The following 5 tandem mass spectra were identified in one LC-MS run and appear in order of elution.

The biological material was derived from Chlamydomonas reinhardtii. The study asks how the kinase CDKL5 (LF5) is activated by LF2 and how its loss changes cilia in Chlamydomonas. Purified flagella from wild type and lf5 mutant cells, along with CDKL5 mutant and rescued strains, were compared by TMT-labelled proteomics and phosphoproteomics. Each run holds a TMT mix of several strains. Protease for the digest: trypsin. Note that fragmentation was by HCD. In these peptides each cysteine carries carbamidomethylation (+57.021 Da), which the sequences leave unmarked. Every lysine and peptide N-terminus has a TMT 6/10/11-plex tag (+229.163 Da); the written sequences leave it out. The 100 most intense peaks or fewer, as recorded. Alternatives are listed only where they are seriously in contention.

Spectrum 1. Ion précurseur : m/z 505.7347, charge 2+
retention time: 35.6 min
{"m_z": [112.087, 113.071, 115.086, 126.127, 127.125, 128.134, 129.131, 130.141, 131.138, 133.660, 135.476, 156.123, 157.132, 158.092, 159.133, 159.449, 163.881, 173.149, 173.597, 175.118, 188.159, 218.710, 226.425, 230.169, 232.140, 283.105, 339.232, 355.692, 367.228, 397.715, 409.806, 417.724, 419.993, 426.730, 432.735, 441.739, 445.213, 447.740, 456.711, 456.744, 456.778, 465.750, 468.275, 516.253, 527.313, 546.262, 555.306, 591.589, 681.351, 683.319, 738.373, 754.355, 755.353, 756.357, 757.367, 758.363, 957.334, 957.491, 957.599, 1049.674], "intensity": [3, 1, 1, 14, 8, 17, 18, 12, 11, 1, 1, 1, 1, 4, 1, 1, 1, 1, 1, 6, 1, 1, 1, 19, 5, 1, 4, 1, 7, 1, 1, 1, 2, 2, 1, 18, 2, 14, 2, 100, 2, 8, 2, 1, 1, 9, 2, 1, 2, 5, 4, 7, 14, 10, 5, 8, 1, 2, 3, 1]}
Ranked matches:
#1 HTSGS[Phospho]GR	fairly confident, 90%
#2 HTS[Phospho]GSGR	doubtful, 10%
Source protein: Flagellar associated protein (CHLRE_06g268650v5, A0A2K3DN67)
Fragment matches (first sequence): 175.12 (y1), 232.14 (y2), 367.23 (b1), 468.28 (b2), 555.31 (b3), 158.09 (y1-NH3), 445.21 (y5-H3PO4), 546.26 (y6-H3PO4), 681.35 (b5-H3PO4), 738.37 (b6-H3PO4), 339.23 (a1), 527.31 (a3), 456.74 (p-H3PO4^2+), 112.09 (imm(R-NH3)), 230.17 (cleaved tag), 126.13 (reporter), 127.13 (reporter), 128.13 (reporter), 129.13 (reporter), 130.14 (reporter), 131.14 (reporter)

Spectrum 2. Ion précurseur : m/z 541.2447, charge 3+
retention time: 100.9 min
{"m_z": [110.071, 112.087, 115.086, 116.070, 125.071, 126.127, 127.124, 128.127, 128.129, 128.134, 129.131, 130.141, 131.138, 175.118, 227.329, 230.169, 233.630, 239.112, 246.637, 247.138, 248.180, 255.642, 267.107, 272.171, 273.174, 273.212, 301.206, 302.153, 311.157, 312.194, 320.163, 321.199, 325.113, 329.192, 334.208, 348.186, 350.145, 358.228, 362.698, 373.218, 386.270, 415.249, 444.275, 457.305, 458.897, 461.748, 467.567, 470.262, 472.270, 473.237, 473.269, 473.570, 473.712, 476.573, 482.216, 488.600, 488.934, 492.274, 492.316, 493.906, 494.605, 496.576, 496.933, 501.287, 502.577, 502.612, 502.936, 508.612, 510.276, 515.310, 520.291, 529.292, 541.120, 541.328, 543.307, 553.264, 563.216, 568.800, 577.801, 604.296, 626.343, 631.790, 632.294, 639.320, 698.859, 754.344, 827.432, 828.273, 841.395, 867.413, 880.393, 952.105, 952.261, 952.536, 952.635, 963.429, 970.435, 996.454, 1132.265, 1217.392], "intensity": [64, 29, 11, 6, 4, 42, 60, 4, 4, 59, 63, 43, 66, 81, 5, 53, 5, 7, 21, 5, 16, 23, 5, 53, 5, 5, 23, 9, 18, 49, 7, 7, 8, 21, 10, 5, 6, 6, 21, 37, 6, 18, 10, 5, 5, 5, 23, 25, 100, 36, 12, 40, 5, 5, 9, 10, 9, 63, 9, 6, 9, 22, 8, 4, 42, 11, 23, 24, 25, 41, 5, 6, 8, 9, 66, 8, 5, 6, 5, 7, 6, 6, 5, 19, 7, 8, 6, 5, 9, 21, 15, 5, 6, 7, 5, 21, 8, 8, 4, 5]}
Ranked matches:
#1 AGGGATS[Phospho]GDEHTPR	fairly confident, 90%
#2 AGGGAT[Phospho]SGDEHTPR	doubtful, 5%
Source protein: Uncharacterized protein (CHLRE_04g222550v5, A0A2K3DUC2)
Fragment matches (first sequence): 175.12 (y1), 272.17 (y2), 373.22 (y3), 510.28 (y4), 255.64 (y4^2+), 639.32 (y5), 320.16 (y5^2+), 754.34 (y6), 301.21 (b1), 358.23 (b2), 415.25 (b3), 472.27 (b4), 543.31 (b5), 246.64 (y4-H2O^2+), 311.16 (y5-H2O^2+), 880.39 (y8-H3PO4), 626.34 (b6-H2O), 273.21 (a1), 444.28 (a4), 515.31 (a5), 239.11 (int. HT), 267.11 (int. EH), 110.07 (imm(H)), 112.09 (imm(R-NH3)), 230.17 (cleaved tag), 126.13 (reporter), 127.12 (reporter), 128.13 (reporter), 128.13 (reporter), 128.13 (reporter), 129.13 (reporter), 130.14 (reporter), 131.14 (reporter), 247.14 (y4-H2O^2+ 13C), 273.17 (y2 13C), 473.27 (b4 13C)

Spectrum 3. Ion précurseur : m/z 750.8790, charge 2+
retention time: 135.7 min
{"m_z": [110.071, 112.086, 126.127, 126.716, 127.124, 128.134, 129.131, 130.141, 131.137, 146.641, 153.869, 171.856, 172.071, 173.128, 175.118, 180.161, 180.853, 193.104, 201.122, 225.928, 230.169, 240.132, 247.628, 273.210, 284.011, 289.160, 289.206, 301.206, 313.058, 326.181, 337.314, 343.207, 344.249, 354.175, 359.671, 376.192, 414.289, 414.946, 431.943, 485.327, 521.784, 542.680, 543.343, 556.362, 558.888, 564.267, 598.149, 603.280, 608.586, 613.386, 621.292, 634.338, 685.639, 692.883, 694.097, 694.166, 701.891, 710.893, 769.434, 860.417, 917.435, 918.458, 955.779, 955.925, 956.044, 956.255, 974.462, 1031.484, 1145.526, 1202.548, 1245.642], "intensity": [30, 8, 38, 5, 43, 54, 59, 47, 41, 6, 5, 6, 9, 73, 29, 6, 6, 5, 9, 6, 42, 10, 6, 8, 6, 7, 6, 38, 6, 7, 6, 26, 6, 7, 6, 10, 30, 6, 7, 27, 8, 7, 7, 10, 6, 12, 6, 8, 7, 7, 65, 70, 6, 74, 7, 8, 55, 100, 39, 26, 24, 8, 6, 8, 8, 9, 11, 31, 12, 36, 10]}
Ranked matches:
#1 ALAAGSS[Phospho]PGHPAR	fairly confident, 90%
#2 ALAAGS[Phospho]SPGHPAR	doubtful, 5%
Source protein: Cyclic nucleotide-binding domain-containing protein (CHLRE_16g674550v5, A0A2K3CVH6)
Fragment matches (first sequence): 175.12 (y1), 343.21 (y3), 634.34 (y6), 301.21 (b1), 414.29 (b2), 485.33 (b3), 556.36 (b4), 613.39 (b5), 326.18 (y3-NH3), 918.46 (y10-H3PO4), 769.43 (b7-H3PO4), 273.21 (a1), 701.89 (p-H3PO4^2+), 110.07 (imm(H)), 112.09 (imm(R-NH3)), 230.17 (cleaved tag), 126.13 (reporter), 127.12 (reporter), 128.13 (reporter), 129.13 (reporter), 130.14 (reporter), 131.14 (reporter)

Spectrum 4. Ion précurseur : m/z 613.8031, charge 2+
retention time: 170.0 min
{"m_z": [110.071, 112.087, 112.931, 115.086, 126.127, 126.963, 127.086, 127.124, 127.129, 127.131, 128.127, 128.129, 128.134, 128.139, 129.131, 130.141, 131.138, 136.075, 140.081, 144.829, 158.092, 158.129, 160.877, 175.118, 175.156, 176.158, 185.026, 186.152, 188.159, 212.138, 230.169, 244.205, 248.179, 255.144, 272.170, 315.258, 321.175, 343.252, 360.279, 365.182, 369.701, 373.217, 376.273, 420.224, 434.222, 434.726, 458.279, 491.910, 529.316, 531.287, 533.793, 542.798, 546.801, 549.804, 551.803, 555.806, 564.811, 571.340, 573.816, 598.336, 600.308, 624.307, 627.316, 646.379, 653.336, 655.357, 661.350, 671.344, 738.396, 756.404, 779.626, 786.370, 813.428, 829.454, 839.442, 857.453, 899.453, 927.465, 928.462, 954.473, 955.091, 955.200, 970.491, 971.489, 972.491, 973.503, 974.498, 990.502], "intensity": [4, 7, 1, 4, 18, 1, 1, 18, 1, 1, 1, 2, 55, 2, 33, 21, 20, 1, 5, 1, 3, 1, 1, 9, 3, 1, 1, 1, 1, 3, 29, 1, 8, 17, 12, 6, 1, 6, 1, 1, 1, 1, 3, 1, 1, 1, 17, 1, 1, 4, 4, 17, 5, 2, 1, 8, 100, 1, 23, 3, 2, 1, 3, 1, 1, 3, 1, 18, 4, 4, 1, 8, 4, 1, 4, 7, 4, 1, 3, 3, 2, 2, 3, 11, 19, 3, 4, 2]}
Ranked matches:
#1 IDAS[Phospho]GTTPR	confident, 98%
Source protein: Fibrocystin-L (CHLRE_07g340450v5, A0A2K3DKH4)
Fragment matches: 175.12 (y1), 272.17 (y2), 373.22 (y3), 531.29 (y5), 343.25 (b1), 458.28 (b2), 529.32 (b3), 158.09 (y1-NH3), 255.14 (y2-NH3), 600.31 (y6-H3PO4), 671.34 (y7-H3PO4), 786.37 (y8-H3PO4), 598.34 (b4-H3PO4), 655.36 (b5-H3PO4), 756.40 (b6-H3PO4), 857.45 (b7-H3PO4), 315.26 (a1), 564.81 (p-H3PO4^2+), 112.09 (imm(R-NH3)), 230.17 (cleaved tag), 126.13 (reporter), 127.12 (reporter), 127.13 (reporter), 127.13 (reporter), 128.13 (reporter), 128.13 (reporter), 128.13 (reporter), 128.14 (reporter), 129.13 (reporter), 130.14 (reporter), 131.14 (reporter)

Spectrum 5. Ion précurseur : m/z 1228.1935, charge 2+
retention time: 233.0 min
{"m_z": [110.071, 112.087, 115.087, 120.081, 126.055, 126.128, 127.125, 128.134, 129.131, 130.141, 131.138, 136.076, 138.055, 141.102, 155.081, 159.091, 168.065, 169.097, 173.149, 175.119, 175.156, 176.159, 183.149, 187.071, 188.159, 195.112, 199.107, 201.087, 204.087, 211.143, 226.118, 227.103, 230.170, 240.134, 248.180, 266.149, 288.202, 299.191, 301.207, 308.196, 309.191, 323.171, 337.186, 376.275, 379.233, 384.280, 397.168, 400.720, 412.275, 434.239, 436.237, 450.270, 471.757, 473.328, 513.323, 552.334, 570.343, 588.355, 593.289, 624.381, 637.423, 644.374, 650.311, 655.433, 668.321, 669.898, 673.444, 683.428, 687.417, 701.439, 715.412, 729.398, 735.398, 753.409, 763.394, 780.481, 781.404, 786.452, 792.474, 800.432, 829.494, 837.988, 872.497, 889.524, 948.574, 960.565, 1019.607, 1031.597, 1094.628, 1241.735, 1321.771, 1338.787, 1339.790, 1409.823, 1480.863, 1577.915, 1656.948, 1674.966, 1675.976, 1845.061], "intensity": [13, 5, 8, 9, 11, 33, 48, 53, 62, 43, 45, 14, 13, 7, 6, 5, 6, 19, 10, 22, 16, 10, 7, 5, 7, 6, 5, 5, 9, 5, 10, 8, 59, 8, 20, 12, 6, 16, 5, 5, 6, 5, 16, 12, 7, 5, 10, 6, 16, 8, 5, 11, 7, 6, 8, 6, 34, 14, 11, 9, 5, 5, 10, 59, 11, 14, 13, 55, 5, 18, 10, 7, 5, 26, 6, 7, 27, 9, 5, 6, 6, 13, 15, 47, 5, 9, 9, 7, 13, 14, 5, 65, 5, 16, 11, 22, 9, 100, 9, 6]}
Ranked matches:
#1 S[Phospho]LTGLPPAAPPLAAPPAPAPLAR	confident, 99%
Source protein: Uncharacterized protein (CHLRE_01g022750v5, A0A2K3E663)
Fragment matches: 175.12 (y1), 624.38 (y6), 792.47 (y8), 889.52 (y9), 960.57 (y10), 1031.60 (y11), 1241.74 (y13), 1338.79 (y14), 669.90 (y14^2+), 1409.82 (y15), 1480.86 (y16), 1577.92 (y17), 1674.97 (y18), 837.99 (y18^2+), 1845.06 (y20), 397.17 (b1), 668.32 (b4), 781.40 (b5), 872.50 (y9-NH3), 1321.77 (y14-NH3), 412.28 (b2-H3PO4), 513.32 (b3-H3PO4), 593.29 (b3-H2O), 570.34 (b4-H3PO4), 650.31 (b4-H2O), 683.43 (b5-H3PO4), 763.39 (b5-H2O), 780.48 (b6-H3PO4), 948.57 (b8-H3PO4), 1019.61 (b9-H3PO4), 753.41 (a5), 141.10 (int. PA-CO), 169.10 (int. PA), 183.15 (int. LP-CO), 195.11 (int. PP), 211.14 (int. LP), 240.13 (int. PAA), 266.15 (int. PPA), 308.20 (int. LPP), 337.19 (int. PPAA), 379.23 (int. LPPA), 434.24 (int. PPAAP), 450.27 (int. PPLAA), 112.09 (imm(R-NH3)), 230.17 (cleaved tag), 126.13 (reporter), 127.13 (reporter), 128.13 (reporter), 129.13 (reporter), 130.14 (reporter), 131.14 (reporter), 1339.79 (y14 13C), 1675.98 (y18 13C)